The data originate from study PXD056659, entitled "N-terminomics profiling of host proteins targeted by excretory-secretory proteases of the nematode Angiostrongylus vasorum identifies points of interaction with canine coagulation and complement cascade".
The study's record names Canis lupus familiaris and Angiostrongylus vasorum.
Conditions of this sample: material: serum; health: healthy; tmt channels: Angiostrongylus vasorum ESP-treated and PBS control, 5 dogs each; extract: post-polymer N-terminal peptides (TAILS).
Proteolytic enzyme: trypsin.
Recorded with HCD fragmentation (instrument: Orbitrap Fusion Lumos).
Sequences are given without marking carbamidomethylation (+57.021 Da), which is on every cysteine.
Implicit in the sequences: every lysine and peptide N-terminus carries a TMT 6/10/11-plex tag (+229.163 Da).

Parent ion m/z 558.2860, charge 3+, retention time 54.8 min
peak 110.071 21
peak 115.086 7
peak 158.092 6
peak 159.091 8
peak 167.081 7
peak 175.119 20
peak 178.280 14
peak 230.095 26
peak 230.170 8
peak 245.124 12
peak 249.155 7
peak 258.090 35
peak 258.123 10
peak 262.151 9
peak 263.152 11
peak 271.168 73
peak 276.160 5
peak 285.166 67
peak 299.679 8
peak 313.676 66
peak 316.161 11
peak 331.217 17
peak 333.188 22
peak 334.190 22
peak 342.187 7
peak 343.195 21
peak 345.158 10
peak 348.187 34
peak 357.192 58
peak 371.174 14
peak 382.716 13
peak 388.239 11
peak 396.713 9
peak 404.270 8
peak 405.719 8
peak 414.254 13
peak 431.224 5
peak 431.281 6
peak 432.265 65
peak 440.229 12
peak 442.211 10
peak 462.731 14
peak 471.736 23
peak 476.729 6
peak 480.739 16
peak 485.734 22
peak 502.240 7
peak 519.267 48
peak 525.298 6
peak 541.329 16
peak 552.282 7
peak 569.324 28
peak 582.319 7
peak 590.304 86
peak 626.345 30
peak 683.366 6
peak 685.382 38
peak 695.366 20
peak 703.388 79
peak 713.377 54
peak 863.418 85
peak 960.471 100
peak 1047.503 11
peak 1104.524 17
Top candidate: TTHGSPCLAWASR (0.99)
PTMs: only the fixed ones
Elemental formula: C69[13C]4H114N21[15N]O21S
Calculated mass: 1671.8354 Da
Precursor mass error: +0.5 ppm
Explained intensity: 84%
Cleavages seen: 12 of 12
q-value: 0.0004
Neutral mass: 1671.836 Da
Specificity: one end was not made by the enzyme
Order not shown by the fragments: none
Peak annotations:
110.071	imm. H
158.092	y(1)-NH3+
159.091	imm. W
175.119	y(1)+
230.095	internal-PC-CO
230.170	intact tag
245.124	y(2)-NH3+
258.090	internal-PC
258.123	internal-AW
262.151	y(2)+
276.160	b(3)-H2O++
285.166	b(3)++
313.676	b(4)++
316.161	y(3)-NH3+
331.217	b(1)+
333.188	y(3)+
343.195	y(6)-H2O++
345.158	internal-CLA
348.187	b(5)-H2O++
357.192	b(5)++
371.174	internal-PCL
396.713	b(6)-H2O++
404.270	a(2)+
405.719	b(6)++
414.254	b(2)-H2O+
432.265	b(2)+
442.211	internal-PCLA
471.736	y(8)-H2O++
476.729	b(7)-H2O++
480.739	y(8)++
485.734	b(7)++
502.240	y(4)-NH3+
519.267	y(4)+
541.329	a(3)+
552.282	prec-H2O+++
569.324	b(3)+
590.304	y(5)+
626.345	b(4)+
685.382	y(6)-H2O+
695.366	b(5)-H2O+
703.388	y(6)+
713.377	b(5)+
863.418	y(7)+
960.471	y(8)+
1047.503	y(9)+
1104.524	y(10)+